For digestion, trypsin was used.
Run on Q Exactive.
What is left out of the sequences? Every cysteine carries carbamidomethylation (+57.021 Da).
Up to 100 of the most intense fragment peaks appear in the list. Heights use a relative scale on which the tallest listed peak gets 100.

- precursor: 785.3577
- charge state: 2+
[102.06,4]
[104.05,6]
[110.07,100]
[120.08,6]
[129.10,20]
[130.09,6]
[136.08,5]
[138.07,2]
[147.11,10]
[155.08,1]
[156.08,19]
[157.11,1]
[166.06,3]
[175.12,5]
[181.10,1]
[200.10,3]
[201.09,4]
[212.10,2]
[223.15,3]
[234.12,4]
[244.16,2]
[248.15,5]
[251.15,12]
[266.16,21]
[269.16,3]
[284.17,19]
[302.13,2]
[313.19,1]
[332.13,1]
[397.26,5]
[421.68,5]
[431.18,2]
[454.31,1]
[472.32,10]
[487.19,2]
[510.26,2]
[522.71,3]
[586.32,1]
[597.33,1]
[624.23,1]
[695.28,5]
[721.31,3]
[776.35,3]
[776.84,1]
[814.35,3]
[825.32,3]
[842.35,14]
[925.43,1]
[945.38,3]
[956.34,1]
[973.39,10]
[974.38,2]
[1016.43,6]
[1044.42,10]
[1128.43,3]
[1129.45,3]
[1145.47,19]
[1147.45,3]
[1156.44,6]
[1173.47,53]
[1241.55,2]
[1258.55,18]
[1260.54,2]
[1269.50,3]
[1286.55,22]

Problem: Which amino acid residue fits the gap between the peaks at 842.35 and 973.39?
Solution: A residue mass of 131.04, that of methionine (M), matches the observed gap of 131.04.

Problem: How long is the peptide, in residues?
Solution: It has 12 residues.

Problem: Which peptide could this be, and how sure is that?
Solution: {"RFCCAFMAELHK": "99%"}

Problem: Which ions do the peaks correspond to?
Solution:
102.06  Imm-E
104.05  Imm-M
110.07  Imm-H
120.08  Imm-F
129.10  y1-H2O
130.09  y1-NH3
147.11  y1
201.09  int AE
223.15  int LH-CO
251.15  int LH
266.16  y2-H2O
284.17  y2
332.13  int MAE
397.26  y3
421.68  b6++
487.19  b7++
522.71  b8++
597.33  y5
624.23  b4
695.28  b5
776.35  p-H2O++
776.84  p-NH3++
814.35  a6
825.32  b6-NH3
842.35  b6
945.38  a7
973.39  b7
1016.43  a8
1044.42  b8
1145.47  a9
1156.44  b9-NH3
1173.47  b9
1258.55  a10
1286.55  b10

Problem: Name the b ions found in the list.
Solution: b4, b5, b6, b7, b8, b9 and b10.

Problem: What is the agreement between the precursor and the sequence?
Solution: Since the calculated m/z is 785.3598, the error works out to -2.7 ppm.

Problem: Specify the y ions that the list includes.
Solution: y1, y2, y3 and y5.

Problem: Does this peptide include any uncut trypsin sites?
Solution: 1; cleavage was missed after R1.